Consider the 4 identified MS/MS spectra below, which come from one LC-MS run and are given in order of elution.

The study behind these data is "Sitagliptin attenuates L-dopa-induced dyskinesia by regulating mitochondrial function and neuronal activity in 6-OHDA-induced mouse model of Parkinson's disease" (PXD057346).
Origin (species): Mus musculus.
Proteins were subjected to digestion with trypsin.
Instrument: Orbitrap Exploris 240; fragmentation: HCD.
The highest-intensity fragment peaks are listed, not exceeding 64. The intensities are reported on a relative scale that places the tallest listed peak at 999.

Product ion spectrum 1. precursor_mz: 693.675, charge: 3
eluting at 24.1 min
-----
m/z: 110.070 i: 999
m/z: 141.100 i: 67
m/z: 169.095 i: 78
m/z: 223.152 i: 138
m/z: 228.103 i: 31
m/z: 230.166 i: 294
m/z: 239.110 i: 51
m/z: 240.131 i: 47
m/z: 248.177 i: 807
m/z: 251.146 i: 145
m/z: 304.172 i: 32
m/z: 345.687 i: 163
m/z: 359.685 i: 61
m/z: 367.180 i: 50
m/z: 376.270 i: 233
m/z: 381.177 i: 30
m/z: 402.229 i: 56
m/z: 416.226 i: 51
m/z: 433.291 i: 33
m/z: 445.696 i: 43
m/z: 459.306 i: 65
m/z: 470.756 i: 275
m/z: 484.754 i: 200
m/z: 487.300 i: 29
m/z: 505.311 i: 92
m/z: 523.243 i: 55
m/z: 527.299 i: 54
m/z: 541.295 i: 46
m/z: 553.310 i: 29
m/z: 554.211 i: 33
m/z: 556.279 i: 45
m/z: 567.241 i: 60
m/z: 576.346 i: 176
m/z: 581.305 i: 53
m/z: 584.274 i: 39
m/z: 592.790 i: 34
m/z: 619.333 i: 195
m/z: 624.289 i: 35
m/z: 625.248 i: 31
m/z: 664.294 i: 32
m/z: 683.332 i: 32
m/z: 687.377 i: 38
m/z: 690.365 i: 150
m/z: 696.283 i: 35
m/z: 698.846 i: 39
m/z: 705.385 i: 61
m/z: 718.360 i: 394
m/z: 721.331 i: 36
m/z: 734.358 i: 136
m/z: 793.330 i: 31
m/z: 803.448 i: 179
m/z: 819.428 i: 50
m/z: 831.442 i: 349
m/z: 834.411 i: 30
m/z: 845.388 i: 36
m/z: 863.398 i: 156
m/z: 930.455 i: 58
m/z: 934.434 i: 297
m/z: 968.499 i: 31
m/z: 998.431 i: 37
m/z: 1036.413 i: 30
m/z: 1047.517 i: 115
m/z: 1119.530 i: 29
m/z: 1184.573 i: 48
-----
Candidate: [TMT6plex]-YSTHLHLAEDC[Carbamidomethyl]M[Oxidation]K[TMT6plex]
Match confidence: very strong
Interpreted peaks:
-----
m/z: 110.070 i: 999 assignment: imm H
m/z: 141.100 i: 67 assignment: unassigned
m/z: 169.095 i: 78 assignment: unassigned
m/z: 223.152 i: 138 assignment: unassigned
m/z: 228.103 i: 31 assignment: unassigned
m/z: 230.166 i: 294 assignment: tag ion
m/z: 239.110 i: 51 assignment: unassigned
m/z: 240.131 i: 47 assignment: unassigned
m/z: 248.177 i: 807 assignment: unassigned
m/z: 251.146 i: 145 assignment: unassigned
m/z: 304.172 i: 32 assignment: unassigned
m/z: 345.687 i: 163 assignment: unassigned
m/z: 359.685 i: 61 assignment: b4²⁺
m/z: 367.180 i: 50 assignment: unassigned
m/z: 376.270 i: 233 assignment: y1
m/z: 381.177 i: 30 assignment: unassigned
m/z: 402.229 i: 56 assignment: unassigned
m/z: 416.226 i: 51 assignment: b5²⁺
m/z: 433.291 i: 33 assignment: unassigned
m/z: 445.696 i: 43 assignment: unassigned
m/z: 459.306 i: 65 assignment: y2-CH4SO
m/z: 470.756 i: 275 assignment: unassigned
m/z: 484.754 i: 200 assignment: b6²⁺
m/z: 487.300 i: 29 assignment: unassigned
m/z: 505.311 i: 92 assignment: unassigned
m/z: 523.243 i: 55 assignment: unassigned
m/z: 527.299 i: 54 assignment: unassigned
m/z: 541.295 i: 46 assignment: b7²⁺
m/z: 553.310 i: 29 assignment: a3
m/z: 554.211 i: 33 assignment: unassigned
m/z: 556.279 i: 45 assignment: unassigned
m/z: 567.241 i: 60 assignment: unassigned
m/z: 576.346 i: 176 assignment: unassigned
m/z: 581.305 i: 53 assignment: b3
m/z: 584.274 i: 39 assignment: unassigned
m/z: 592.790 i: 34 assignment: unassigned
m/z: 619.333 i: 195 assignment: y3-CH4SO
m/z: 624.289 i: 35 assignment: unassigned
m/z: 625.248 i: 31 assignment: unassigned
m/z: 664.294 i: 32 assignment: unassigned
m/z: 683.332 i: 32 assignment: y3
m/z: 687.377 i: 38 assignment: unassigned
m/z: 690.365 i: 150 assignment: a4
m/z: 696.283 i: 35 assignment: unassigned
m/z: 698.846 i: 39 assignment: b10²⁺
m/z: 705.385 i: 61 assignment: unassigned
m/z: 718.360 i: 394 assignment: b4
m/z: 721.331 i: 36 assignment: unassigned
m/z: 734.358 i: 136 assignment: y4-CH4SO
m/z: 793.330 i: 31 assignment: unassigned
m/z: 803.448 i: 179 assignment: a5
m/z: 819.428 i: 50 assignment: unassigned
m/z: 831.442 i: 349 assignment: b5
m/z: 834.411 i: 30 assignment: unassigned
m/z: 845.388 i: 36 assignment: unassigned
m/z: 863.398 i: 156 assignment: y5-CH4SO
m/z: 930.455 i: 58 assignment: unassigned
m/z: 934.434 i: 297 assignment: y6-CH4SO
m/z: 968.499 i: 31 assignment: b6
m/z: 998.431 i: 37 assignment: y6
m/z: 1036.413 i: 30 assignment: unassigned
m/z: 1047.517 i: 115 assignment: y7-CH4SO
m/z: 1119.530 i: 29 assignment: unassigned
m/z: 1184.573 i: 48 assignment: y8-CH4SO
-----

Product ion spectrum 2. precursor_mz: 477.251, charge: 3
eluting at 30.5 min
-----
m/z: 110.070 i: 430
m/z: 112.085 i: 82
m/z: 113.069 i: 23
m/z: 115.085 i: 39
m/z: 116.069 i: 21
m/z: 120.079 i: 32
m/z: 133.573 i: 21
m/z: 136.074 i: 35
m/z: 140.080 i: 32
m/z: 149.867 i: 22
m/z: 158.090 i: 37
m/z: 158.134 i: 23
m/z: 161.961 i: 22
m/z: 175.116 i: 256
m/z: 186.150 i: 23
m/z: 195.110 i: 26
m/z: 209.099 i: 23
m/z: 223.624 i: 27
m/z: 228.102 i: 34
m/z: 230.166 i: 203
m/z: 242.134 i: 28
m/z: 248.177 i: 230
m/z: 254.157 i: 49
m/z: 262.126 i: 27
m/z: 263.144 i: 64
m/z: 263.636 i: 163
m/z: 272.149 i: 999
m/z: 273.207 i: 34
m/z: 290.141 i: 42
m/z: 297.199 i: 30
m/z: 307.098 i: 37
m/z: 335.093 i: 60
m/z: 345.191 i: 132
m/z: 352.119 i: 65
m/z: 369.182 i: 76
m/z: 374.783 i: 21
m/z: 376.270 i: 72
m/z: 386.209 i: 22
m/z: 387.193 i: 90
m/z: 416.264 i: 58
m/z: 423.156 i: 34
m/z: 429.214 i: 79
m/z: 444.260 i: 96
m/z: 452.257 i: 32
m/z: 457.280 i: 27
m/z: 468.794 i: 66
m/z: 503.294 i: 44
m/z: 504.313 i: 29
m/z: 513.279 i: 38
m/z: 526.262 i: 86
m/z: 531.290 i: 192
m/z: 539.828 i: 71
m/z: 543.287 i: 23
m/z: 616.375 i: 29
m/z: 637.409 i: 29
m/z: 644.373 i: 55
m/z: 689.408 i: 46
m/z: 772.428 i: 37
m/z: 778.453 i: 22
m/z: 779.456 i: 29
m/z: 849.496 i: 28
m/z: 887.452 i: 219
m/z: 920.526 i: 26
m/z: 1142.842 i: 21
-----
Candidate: [TMT6plex]-DVSLQDPRDR
Match confidence: very strong
Interpreted peaks:
-----
m/z: 110.070 i: 430 assignment: unassigned
m/z: 112.085 i: 82 assignment: imm R-NH3
m/z: 113.069 i: 23 assignment: unassigned
m/z: 115.085 i: 39 assignment: unassigned
m/z: 116.069 i: 21 assignment: unassigned
m/z: 120.079 i: 32 assignment: unassigned
m/z: 133.573 i: 21 assignment: unassigned
m/z: 136.074 i: 35 assignment: unassigned
m/z: 140.080 i: 32 assignment: unassigned
m/z: 149.867 i: 22 assignment: unassigned
m/z: 158.090 i: 37 assignment: y1-NH3
m/z: 158.134 i: 23 assignment: unassigned
m/z: 161.961 i: 22 assignment: unassigned
m/z: 175.116 i: 256 assignment: y1
m/z: 186.150 i: 23 assignment: unassigned
m/z: 195.110 i: 26 assignment: unassigned
m/z: 209.099 i: 23 assignment: unassigned
m/z: 223.624 i: 27 assignment: y3²⁺
m/z: 228.102 i: 34 assignment: unassigned
m/z: 230.166 i: 203 assignment: tag ion
m/z: 242.134 i: 28 assignment: unassigned
m/z: 248.177 i: 230 assignment: unassigned
m/z: 254.157 i: 49 assignment: internal-PR
m/z: 262.126 i: 27 assignment: unassigned
m/z: 263.144 i: 64 assignment: y4-H2O²⁺
m/z: 263.636 i: 163 assignment: y4-NH3²⁺
m/z: 272.149 i: 999 assignment: y4²⁺
m/z: 273.207 i: 34 assignment: unassigned
m/z: 290.141 i: 42 assignment: y2
m/z: 297.199 i: 30 assignment: unassigned
m/z: 307.098 i: 37 assignment: unassigned
m/z: 335.093 i: 60 assignment: unassigned
m/z: 345.191 i: 132 assignment: b1
m/z: 352.119 i: 65 assignment: unassigned
m/z: 369.182 i: 76 assignment: internal-DPR
m/z: 374.783 i: 21 assignment: unassigned
m/z: 376.270 i: 72 assignment: unassigned
m/z: 386.209 i: 22 assignment: unassigned
m/z: 387.193 i: 90 assignment: unassigned
m/z: 416.264 i: 58 assignment: a2
m/z: 423.156 i: 34 assignment: unassigned
m/z: 429.214 i: 79 assignment: y3-NH3
m/z: 444.260 i: 96 assignment: b2
m/z: 452.257 i: 32 assignment: unassigned
m/z: 457.280 i: 27 assignment: unassigned
m/z: 468.794 i: 66 assignment: unassigned
m/z: 503.294 i: 44 assignment: a3
m/z: 504.313 i: 29 assignment: unassigned
m/z: 513.279 i: 38 assignment: b3-H2O
m/z: 526.262 i: 86 assignment: y4-NH3
m/z: 531.290 i: 192 assignment: b3
m/z: 539.828 i: 71 assignment: unassigned
m/z: 543.287 i: 23 assignment: y4
m/z: 616.375 i: 29 assignment: a4
m/z: 637.409 i: 29 assignment: unassigned
m/z: 644.373 i: 55 assignment: b4
m/z: 689.408 i: 46 assignment: unassigned
m/z: 772.428 i: 37 assignment: b5
m/z: 778.453 i: 22 assignment: unassigned
m/z: 779.456 i: 29 assignment: unassigned
m/z: 849.496 i: 28 assignment: unassigned
m/z: 887.452 i: 219 assignment: b6
m/z: 920.526 i: 26 assignment: unassigned
m/z: 1142.842 i: 21 assignment: unassigned
-----

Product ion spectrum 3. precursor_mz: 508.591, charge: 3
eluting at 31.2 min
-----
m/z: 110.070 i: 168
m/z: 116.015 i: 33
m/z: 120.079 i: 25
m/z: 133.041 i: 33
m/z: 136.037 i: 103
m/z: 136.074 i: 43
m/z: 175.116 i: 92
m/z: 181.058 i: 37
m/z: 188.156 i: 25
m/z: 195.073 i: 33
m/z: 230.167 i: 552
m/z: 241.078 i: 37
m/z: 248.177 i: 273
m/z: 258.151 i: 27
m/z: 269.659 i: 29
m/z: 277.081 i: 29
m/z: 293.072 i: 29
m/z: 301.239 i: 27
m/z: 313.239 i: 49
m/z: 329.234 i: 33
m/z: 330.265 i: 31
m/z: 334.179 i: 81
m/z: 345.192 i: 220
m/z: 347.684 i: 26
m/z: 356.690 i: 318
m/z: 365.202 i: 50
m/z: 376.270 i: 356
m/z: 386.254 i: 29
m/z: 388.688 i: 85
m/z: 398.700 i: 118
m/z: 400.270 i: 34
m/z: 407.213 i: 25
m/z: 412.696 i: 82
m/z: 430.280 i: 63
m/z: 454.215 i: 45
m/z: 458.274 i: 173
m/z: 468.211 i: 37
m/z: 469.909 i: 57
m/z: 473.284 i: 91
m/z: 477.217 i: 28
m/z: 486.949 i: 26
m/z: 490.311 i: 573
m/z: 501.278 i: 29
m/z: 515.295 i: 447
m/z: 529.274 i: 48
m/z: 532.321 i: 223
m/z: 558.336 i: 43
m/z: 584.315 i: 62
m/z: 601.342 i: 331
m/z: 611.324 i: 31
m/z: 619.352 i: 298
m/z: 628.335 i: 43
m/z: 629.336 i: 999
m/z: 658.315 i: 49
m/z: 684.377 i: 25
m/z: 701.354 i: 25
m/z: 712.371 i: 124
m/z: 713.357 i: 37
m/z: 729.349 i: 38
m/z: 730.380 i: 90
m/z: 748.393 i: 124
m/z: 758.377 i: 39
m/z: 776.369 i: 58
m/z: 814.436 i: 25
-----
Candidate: [TMT6plex]-DLGNM[Oxidation]EENK[TMT6plex]
Match confidence: very strong
Interpreted peaks:
-----
m/z: 110.070 i: 168 assignment: unassigned
m/z: 116.015 i: 33 assignment: unassigned
m/z: 120.079 i: 25 assignment: unassigned
m/z: 133.041 i: 33 assignment: unassigned
m/z: 136.037 i: 103 assignment: unassigned
m/z: 136.074 i: 43 assignment: unassigned
m/z: 175.116 i: 92 assignment: unassigned
m/z: 181.058 i: 37 assignment: unassigned
m/z: 188.156 i: 25 assignment: unassigned
m/z: 195.073 i: 33 assignment: unassigned
m/z: 230.167 i: 552 assignment: tag ion
m/z: 241.078 i: 37 assignment: unassigned
m/z: 248.177 i: 273 assignment: unassigned
m/z: 258.151 i: 27 assignment: unassigned
m/z: 269.659 i: 29 assignment: unassigned
m/z: 277.081 i: 29 assignment: internal-M[Oxidation]E
m/z: 293.072 i: 29 assignment: unassigned
m/z: 301.239 i: 27 assignment: unassigned
m/z: 313.239 i: 49 assignment: unassigned
m/z: 329.234 i: 33 assignment: unassigned
m/z: 330.265 i: 31 assignment: unassigned
m/z: 334.179 i: 81 assignment: unassigned
m/z: 345.192 i: 220 assignment: b1
m/z: 347.684 i: 26 assignment: unassigned
m/z: 356.690 i: 318 assignment: unassigned
m/z: 365.202 i: 50 assignment: unassigned
m/z: 376.270 i: 356 assignment: y1
m/z: 386.254 i: 29 assignment: unassigned
m/z: 388.688 i: 85 assignment: unassigned
m/z: 398.700 i: 118 assignment: unassigned
m/z: 400.270 i: 34 assignment: unassigned
m/z: 407.213 i: 25 assignment: unassigned
m/z: 412.696 i: 82 assignment: unassigned
m/z: 430.280 i: 63 assignment: a2
m/z: 454.215 i: 45 assignment: unassigned
m/z: 458.274 i: 173 assignment: b2
m/z: 468.211 i: 37 assignment: unassigned
m/z: 469.909 i: 57 assignment: unassigned
m/z: 473.284 i: 91 assignment: y2-NH3
m/z: 477.217 i: 28 assignment: unassigned
m/z: 486.949 i: 26 assignment: unassigned
m/z: 490.311 i: 573 assignment: y2
m/z: 501.278 i: 29 assignment: unassigned
m/z: 515.295 i: 447 assignment: b3
m/z: 529.274 i: 48 assignment: unassigned
m/z: 532.321 i: 223 assignment: unassigned
m/z: 558.336 i: 43 assignment: unassigned
m/z: 584.315 i: 62 assignment: unassigned
m/z: 601.342 i: 331 assignment: y3-H2O
m/z: 611.324 i: 31 assignment: b4-H2O
m/z: 619.352 i: 298 assignment: y3
m/z: 628.335 i: 43 assignment: unassigned
m/z: 629.336 i: 999 assignment: b4
m/z: 658.315 i: 49 assignment: unassigned
m/z: 684.377 i: 25 assignment: unassigned
m/z: 701.354 i: 25 assignment: unassigned
m/z: 712.371 i: 124 assignment: b5-CH4SO
m/z: 713.357 i: 37 assignment: unassigned
m/z: 729.349 i: 38 assignment: unassigned
m/z: 730.380 i: 90 assignment: y4-H2O
m/z: 748.393 i: 124 assignment: y4
m/z: 758.377 i: 39 assignment: unassigned
m/z: 776.369 i: 58 assignment: b5
m/z: 814.436 i: 25 assignment: unassigned
-----

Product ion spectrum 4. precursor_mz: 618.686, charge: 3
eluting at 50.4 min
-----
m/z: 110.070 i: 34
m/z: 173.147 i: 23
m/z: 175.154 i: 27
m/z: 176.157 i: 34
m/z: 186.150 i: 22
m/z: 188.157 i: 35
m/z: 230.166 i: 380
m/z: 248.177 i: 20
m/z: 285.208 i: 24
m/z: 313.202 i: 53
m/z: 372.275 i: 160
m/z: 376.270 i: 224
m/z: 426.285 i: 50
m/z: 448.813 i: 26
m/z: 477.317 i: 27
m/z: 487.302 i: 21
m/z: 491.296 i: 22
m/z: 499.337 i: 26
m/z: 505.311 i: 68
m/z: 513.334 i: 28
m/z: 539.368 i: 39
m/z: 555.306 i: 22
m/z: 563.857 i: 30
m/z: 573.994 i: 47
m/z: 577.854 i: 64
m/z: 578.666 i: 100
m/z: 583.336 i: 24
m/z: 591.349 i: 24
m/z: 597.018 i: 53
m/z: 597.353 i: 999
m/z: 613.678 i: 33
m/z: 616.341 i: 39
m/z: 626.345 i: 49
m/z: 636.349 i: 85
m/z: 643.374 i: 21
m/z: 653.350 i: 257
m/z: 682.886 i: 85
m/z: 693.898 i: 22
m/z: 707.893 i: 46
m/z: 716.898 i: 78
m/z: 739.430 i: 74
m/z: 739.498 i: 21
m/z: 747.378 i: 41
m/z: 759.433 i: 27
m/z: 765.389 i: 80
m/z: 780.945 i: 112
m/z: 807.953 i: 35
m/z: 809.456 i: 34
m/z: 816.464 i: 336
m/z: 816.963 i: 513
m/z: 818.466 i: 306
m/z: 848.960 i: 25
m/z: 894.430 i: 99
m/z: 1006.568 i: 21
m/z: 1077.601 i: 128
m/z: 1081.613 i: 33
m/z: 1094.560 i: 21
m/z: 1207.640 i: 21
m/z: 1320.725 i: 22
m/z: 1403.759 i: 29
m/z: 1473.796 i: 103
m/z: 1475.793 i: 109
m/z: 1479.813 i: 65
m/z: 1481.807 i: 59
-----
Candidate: [TMT6plex]-M[Oxidation]ILK[TMT6plex]EEMEK[TMT6plex]
Match confidence: strong
Interpreted peaks:
-----
m/z: 110.070 i: 34 assignment: unassigned
m/z: 173.147 i: 23 assignment: unassigned
m/z: 175.154 i: 27 assignment: unassigned
m/z: 176.157 i: 34 assignment: unassigned
m/z: 186.150 i: 22 assignment: unassigned
m/z: 188.157 i: 35 assignment: unassigned
m/z: 230.166 i: 380 assignment: tag ion
m/z: 248.177 i: 20 assignment: unassigned
m/z: 285.208 i: 24 assignment: unassigned
m/z: 313.202 i: 53 assignment: unassigned
m/z: 372.275 i: 160 assignment: unassigned
m/z: 376.270 i: 224 assignment: y1
m/z: 426.285 i: 50 assignment: b2-CH4SO
m/z: 448.813 i: 26 assignment: unassigned
m/z: 477.317 i: 27 assignment: unassigned
m/z: 487.302 i: 21 assignment: y2-H2O
m/z: 491.296 i: 22 assignment: unassigned
m/z: 499.337 i: 26 assignment: unassigned
m/z: 505.311 i: 68 assignment: y2
m/z: 513.334 i: 28 assignment: unassigned
m/z: 539.368 i: 39 assignment: b3-CH4SO
m/z: 555.306 i: 22 assignment: unassigned
m/z: 563.857 i: 30 assignment: unassigned
m/z: 573.994 i: 47 assignment: unassigned
m/z: 577.854 i: 64 assignment: unassigned
m/z: 578.666 i: 100 assignment: unassigned
m/z: 583.336 i: 24 assignment: unassigned
m/z: 591.349 i: 24 assignment: unassigned
m/z: 597.018 i: 53 assignment: unassigned
m/z: 597.353 i: 999 assignment: parent-CH4SO³⁺
m/z: 613.678 i: 33 assignment: unassigned
m/z: 616.341 i: 39 assignment: unassigned
m/z: 626.345 i: 49 assignment: y6²⁺
m/z: 636.349 i: 85 assignment: y3
m/z: 643.374 i: 21 assignment: unassigned
m/z: 653.350 i: 257 assignment: unassigned
m/z: 682.886 i: 85 assignment: y7²⁺
m/z: 693.898 i: 22 assignment: unassigned
m/z: 707.893 i: 46 assignment: unassigned
m/z: 716.898 i: 78 assignment: unassigned
m/z: 739.430 i: 74 assignment: y8²⁺
m/z: 739.498 i: 21 assignment: unassigned
m/z: 747.378 i: 41 assignment: y4-H2O
m/z: 759.433 i: 27 assignment: unassigned
m/z: 765.389 i: 80 assignment: y4
m/z: 780.945 i: 112 assignment: unassigned
m/z: 807.953 i: 35 assignment: unassigned
m/z: 809.456 i: 34 assignment: unassigned
m/z: 816.464 i: 336 assignment: unassigned
m/z: 816.963 i: 513 assignment: unassigned
m/z: 818.466 i: 306 assignment: unassigned
m/z: 848.960 i: 25 assignment: unassigned
m/z: 894.430 i: 99 assignment: y5
m/z: 1006.568 i: 21 assignment: unassigned
m/z: 1077.601 i: 128 assignment: unassigned
m/z: 1081.613 i: 33 assignment: unassigned
m/z: 1094.560 i: 21 assignment: unassigned
m/z: 1207.640 i: 21 assignment: unassigned
m/z: 1320.725 i: 22 assignment: unassigned
m/z: 1403.759 i: 29 assignment: unassigned
m/z: 1473.796 i: 103 assignment: unassigned
m/z: 1475.793 i: 109 assignment: unassigned
m/z: 1479.813 i: 65 assignment: unassigned
m/z: 1481.807 i: 59 assignment: unassigned
-----